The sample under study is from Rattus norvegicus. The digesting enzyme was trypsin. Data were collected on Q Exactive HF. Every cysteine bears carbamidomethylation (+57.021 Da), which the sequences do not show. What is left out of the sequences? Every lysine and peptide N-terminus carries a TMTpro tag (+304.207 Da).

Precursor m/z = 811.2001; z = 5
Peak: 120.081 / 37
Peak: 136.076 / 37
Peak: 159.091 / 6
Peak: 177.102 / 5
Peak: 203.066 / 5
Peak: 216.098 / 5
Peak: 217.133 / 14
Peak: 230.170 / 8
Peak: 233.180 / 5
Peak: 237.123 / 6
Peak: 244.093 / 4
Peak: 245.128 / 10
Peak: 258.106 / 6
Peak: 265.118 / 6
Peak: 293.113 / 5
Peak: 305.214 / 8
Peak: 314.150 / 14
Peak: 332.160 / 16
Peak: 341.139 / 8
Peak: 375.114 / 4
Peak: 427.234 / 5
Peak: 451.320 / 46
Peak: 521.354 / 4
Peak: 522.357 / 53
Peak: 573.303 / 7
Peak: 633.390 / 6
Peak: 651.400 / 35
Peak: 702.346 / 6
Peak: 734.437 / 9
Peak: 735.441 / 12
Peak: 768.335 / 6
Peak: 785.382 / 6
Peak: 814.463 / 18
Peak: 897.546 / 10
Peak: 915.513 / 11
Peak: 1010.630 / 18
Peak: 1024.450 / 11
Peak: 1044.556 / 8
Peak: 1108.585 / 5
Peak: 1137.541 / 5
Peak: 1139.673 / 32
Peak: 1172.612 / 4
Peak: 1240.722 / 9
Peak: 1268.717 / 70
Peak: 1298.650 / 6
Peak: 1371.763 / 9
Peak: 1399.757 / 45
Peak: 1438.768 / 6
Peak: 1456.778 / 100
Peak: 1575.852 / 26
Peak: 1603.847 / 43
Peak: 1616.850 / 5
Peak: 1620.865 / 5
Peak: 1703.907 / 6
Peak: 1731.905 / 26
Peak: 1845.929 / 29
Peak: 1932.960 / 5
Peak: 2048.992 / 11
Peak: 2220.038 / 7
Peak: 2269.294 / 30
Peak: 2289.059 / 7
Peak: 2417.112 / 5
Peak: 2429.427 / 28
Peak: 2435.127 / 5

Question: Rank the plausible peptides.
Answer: CKLEEMGFQDSDGDSQPFSLQETYEAK, 99%

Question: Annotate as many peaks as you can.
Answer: 120.081 [Imm-F] | 136.076 [Imm-Y] | 203.066 [internal-DS] | 216.098 [internal-SQ] | 217.133 [internal-PF-28] | 237.123 [internal-TY-28] | 244.093 [internal-QD] | 245.128 [internal-PF] | 258.106 [internal-QE] | 265.118 [internal-TY] | 293.113 [internal-YE] | 305.214 [tag ion] | 314.150 [internal-PFS-18] | 332.160 [internal-PFS] | 375.114 [internal-DSDG] | 451.320 [y1] | 522.357 [y2] | 573.303 [internal-PFSLQ] | 633.390 [y3-18] | 651.400 [y3] | 702.346 [internal-PFSLQE] | 814.463 [y4] | 897.546 [b2] | 915.513 [y5] | 1010.630 [b3] | 1044.556 [y6] | 1139.673 [b4] | 1172.612 [y7] | 1240.722 [a5] | 1268.717 [b5] | 1371.763 [a6] | 1399.757 [b6] | 1438.768 [b7-18] | 1456.778 [b7] | 1575.852 [a8] | 1603.847 [b8] | 1616.850 [y11] | 1703.907 [a9] | 1731.905 [b9] | 2048.992 [b12]

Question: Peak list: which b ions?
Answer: b2, b3, b4, b5, b6, b7, b8, b9 and b12.

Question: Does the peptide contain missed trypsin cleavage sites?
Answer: The missed-cleavage count is 1, with no cut after K2.

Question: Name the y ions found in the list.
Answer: y1, y2, y3, y4, y5, y6, y7 and y11.